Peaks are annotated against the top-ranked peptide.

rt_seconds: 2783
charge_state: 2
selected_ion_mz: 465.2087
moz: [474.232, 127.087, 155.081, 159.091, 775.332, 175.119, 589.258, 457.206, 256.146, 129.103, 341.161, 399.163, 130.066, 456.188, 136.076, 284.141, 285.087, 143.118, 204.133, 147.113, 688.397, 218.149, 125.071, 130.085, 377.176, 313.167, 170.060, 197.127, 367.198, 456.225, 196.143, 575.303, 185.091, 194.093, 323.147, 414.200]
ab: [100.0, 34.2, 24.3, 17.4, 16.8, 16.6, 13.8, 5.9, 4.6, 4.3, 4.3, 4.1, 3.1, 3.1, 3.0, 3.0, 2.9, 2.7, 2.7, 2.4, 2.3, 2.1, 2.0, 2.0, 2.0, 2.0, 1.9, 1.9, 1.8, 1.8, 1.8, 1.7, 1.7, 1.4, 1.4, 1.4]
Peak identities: 175.119 y1, 377.176 y3, 474.232 y4, 589.258 y5, 775.332 y6, 155.081 b2, 341.161 b3, 456.188 b4, 456.225 y4-H2O, 457.206 y4-NH3, 323.147 b3-H2O, 127.087 a2, 313.167 a3, 185.091 int PS, 256.146 int PW-CO, 284.141 int PW, 399.163 int PWD, 159.091 immonium W
Ranked matches:
1. GPWDPSDR | 0.99
Modified residues: none | Formula: C40H56N12O14 | Calculated monoisotopic mass: 928.4039 Da | Precursor error: -1.1 ppm | Backbone bonds with an ion: 5 of 7 | Source protein: Natriuretic peptides A (Nppa, P01161) | Residues: 99-106 | Observed mass: 928.403 Da

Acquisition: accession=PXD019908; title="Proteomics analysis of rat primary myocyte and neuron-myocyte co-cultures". Sample origin: Rattus norvegicus. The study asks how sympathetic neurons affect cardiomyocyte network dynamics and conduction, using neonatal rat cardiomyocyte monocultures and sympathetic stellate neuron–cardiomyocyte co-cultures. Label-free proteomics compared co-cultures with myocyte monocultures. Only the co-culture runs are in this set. Recorded for this sample: material: neonatal cardiomyocyte and sympathetic neuron co-culture cells; treatment: co-culture with sympathetic stellate neurons. Proteolytic enzyme: trypsin. The spectra were recorded on Q Exactive.